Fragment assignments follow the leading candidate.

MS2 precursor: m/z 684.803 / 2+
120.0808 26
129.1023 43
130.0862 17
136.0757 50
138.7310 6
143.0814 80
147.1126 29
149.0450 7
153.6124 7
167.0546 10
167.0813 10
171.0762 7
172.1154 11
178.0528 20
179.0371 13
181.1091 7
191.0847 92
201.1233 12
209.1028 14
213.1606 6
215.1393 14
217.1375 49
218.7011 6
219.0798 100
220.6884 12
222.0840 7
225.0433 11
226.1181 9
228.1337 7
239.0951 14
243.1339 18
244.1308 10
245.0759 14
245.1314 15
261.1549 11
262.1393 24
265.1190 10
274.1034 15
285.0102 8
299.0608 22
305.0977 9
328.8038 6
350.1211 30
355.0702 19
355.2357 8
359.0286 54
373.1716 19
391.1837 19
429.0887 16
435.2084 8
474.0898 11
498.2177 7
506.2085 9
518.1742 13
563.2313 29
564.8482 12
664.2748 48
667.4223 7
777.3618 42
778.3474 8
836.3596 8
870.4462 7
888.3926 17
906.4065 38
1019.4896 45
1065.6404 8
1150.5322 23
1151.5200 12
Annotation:
y1-H2O 129.1023
y1-NH3 130.0862
y1 147.1126
a2 191.0847
int IT 215.1393
int MI-CO 217.1375
b2 219.0798
int IE 243.1339
y2-H2O 244.1308
int DE 245.0759
int MI 245.1314
y2 262.1393
int TGD 274.1034
b3 350.1211
y3-H2O 373.1716
y3 391.1837
y4 506.2085
y5 563.2313
y6 664.2748
y7 777.3618
y8-H2O 888.3926
y8 906.4065
y9 1019.4896
y10 1150.5322
First choice: SMMIEITGDEDK
Estimated probability: 99%
Modifications: none; Calculated monoisotopic mass: 1367.5949 Da; Bond coverage: 10 of 11; Order not shown by the fragments: S1-M2

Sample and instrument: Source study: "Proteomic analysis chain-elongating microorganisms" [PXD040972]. Cell pellets lysed by bead beating in TEAB/NaDOC/B-PER, TCA precipitation, reduction, alkylation, trypsin digestion, HLB SPE; nanoLC C18 (EASY-nLC 1200) with Q Exactive Plus Orbitrap, DDA top 10, label-free quantification. Sample details: organism: Clostridium kluyveri-dominated enrichment culture; material: cell pellet; medium: mineral medium. The proteins had been digested by trypsin. Fragmentation method: HCD.